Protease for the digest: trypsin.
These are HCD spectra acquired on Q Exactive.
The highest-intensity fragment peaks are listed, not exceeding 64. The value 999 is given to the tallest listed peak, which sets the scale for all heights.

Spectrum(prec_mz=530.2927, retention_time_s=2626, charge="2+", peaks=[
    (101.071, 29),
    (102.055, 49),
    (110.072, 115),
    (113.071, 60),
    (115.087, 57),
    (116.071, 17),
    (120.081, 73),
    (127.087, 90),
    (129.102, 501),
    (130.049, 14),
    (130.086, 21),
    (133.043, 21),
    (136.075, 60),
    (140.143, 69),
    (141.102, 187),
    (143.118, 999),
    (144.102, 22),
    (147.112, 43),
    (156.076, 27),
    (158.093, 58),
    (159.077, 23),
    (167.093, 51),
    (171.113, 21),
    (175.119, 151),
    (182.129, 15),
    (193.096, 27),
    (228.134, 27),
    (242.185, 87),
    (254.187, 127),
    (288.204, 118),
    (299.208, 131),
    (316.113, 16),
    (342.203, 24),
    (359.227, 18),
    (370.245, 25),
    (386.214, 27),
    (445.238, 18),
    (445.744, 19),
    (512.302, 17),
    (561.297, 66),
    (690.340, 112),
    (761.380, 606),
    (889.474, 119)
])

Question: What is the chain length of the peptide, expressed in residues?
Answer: The peptide has 9 residues.

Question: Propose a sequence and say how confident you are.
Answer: (cam)-LKAEGSEIR, probability 85%; or none of these, probability 15%

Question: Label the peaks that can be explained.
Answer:
- 143.12: a1+
- 761.38: y7+
- 175.12: y1+
- 299.21: b2+
- 889.47: y8+
- 288.20: y2+
- 690.34: y6+
- 561.30: y5+
- 158.09: y1-NH3+
- 102.06: immonium E
- 370.25: b3+
- 171.11: b1+
- 445.74: y8++ M+1
- 445.24: y8++

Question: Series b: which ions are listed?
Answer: b1, b2 and b3.